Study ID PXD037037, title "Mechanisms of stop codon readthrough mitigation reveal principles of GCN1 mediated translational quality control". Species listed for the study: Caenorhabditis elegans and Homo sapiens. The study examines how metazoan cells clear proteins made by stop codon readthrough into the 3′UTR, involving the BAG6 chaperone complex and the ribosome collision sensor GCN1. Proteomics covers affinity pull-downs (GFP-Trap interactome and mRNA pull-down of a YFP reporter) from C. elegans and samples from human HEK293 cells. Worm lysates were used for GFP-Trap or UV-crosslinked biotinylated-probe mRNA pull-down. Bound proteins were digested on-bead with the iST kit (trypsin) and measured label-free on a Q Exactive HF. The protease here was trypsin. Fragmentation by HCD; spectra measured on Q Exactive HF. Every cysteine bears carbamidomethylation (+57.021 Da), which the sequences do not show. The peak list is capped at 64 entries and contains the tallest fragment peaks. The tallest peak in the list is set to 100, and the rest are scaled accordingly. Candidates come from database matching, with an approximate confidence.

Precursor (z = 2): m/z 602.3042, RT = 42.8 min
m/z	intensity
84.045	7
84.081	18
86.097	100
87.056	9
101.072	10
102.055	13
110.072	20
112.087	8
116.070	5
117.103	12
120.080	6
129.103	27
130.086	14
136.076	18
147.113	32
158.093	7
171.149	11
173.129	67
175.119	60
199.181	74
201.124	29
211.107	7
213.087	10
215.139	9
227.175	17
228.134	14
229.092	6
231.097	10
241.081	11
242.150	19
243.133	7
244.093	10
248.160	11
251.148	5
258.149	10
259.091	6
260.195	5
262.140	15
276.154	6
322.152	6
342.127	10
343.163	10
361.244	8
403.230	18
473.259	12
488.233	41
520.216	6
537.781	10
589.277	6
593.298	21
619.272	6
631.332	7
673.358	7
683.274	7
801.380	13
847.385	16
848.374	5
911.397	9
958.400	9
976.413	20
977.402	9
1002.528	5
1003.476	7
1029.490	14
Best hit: SLDSQAQAVER (confidence 0.85)
Mods: none
Chemical formula: C48H82N16O20
Calculated mass: 1202.5891 Da
Precursor error: +3.9 ppm
Explained intensity: 38%
Bonds covered: 4 of 10
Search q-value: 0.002
Labelled peaks: 86.097: Imm-L/I, 173.129: a2, 175.119: y1, 201.124: b2, 593.298: prec-H2O 2+, 403.230: y3, 1029.490: b10, 102.055: Imm-E, 801.380: b8, 101.072: Imm-Q, 112.087: Imm-R-NH3, 1003.476: y9, 158.093: y1-NH3, 84.045: Imm-E-H2O, 673.358: y6